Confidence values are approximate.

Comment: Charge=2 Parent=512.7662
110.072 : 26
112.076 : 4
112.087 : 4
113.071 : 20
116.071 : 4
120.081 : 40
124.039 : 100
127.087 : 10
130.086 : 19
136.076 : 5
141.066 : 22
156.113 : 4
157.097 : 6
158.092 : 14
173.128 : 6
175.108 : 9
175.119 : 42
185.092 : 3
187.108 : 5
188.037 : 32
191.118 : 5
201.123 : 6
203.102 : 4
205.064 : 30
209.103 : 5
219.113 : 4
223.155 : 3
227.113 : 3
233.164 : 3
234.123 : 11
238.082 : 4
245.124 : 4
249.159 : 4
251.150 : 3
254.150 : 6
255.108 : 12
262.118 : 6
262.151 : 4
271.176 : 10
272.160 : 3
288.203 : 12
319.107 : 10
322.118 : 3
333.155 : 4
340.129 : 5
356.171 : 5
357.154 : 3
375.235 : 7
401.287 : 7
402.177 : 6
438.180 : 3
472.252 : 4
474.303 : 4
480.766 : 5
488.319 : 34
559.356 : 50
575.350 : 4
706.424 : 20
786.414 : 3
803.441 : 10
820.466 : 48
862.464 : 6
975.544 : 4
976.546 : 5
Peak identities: y_1 = 175.119, y_2 = 288.203, y_3 = 401.287, y_4 = 488.319, y_5 = 559.356, y_6 = 706.424, y_7 = 820.466, b_2 = 205.064, b_3 = 319.107, y_1-NH3 = 158.092, y_2-NH3 = 271.176, y_7-NH3 = 803.441, b_2-CH4SO = 141.066, b_3-CH4SO = 255.108, b_4-CH4SO = 402.177, b_8-CH4SO = 786.414, parent-CH4SO++ = 480.766, int SI-CO = 173.128, int FA-CO = 191.118, int SI = 201.123, int FA = 219.113, int NF-CO = 234.123, int ASI-H2O = 254.150, int NF = 262.118, int ASI = 272.160, int NFA = 333.155, imm(R-NH3) = 112.087, imm(F) = 120.081
Rank 1: GM(+15.99)NFASILR [0.99]
Modifications: oxidation on M2; Intensity explained: 56%; Cleavages seen: 7 of 8; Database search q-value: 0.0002; Neutral mass: 1023.518 Da; Order taken from the database: G1-M2

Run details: The origin of the sample is Synechococcus elongatus PCC 7942 = FACHB-805. Sample details: strain: PCC 7942; material: isolated thylakoid membranes; genotype: wild type; medium: BG11; treatment: growth light (40 µmol photons m-2 s-1); time: 14 days. The peptides result from digestion with trypsin. Spectra were acquired on Q Exactive.